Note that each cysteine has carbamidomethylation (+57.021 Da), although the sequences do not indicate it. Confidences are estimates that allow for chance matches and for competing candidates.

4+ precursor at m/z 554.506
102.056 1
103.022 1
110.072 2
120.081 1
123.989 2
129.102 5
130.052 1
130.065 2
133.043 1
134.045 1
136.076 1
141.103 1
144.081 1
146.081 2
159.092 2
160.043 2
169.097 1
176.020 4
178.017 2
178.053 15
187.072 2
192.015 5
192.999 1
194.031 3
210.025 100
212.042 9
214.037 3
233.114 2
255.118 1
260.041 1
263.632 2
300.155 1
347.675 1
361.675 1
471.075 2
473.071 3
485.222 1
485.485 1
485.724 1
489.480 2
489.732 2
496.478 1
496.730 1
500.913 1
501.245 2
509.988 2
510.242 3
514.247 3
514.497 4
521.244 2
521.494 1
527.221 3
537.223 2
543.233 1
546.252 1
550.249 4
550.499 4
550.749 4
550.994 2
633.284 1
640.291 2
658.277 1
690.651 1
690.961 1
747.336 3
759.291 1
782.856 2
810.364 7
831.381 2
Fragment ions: 134.045 (y1 +D) | 233.114 (y2 +V) | 633.284 (y10²⁺) | 747.336 (y12²⁺ +LD) | 782.856 (y13²⁺ +A) | 831.381 (y14²⁺ +P) | 361.675 (b6²⁺) | 120.081 (b2-H2O²⁺) | 537.223 (b4-NH3) | 550.249 (precursor-NH3⁴⁺) | 110.072 (Imm-H) | 133.043 (Imm-C(cam)) | 159.092 (Imm-W) | 550.499 (precursor-NH3⁴⁺+i) | 550.749 (precursor-NH3⁴⁺+2i)
Suggested sequence: KQCHPALDGQRGKCWCVD (0.90)
Modified residues: only the fixed ones
Monoisotopic mass: 2213.9881 Da
Explained intensity: 13%
Cleavages seen: 6 of 17
Protein: Insulin-like growth factor-binding protein 4 (IGFBP4, P22692)
Position in protein: 213-230
Organism: Homo sapiens
Neutral mass: 2213.995 Da
Order not fixed by the main ion series: K1-H4, L7-D8, G9-C16

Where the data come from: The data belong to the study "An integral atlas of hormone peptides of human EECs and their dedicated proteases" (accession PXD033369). Species: Homo sapiens. Sample conditions: genotype: wild type. Peptides analyzed as is, no protease digest. Which instrument? Orbitrap Exploris 480.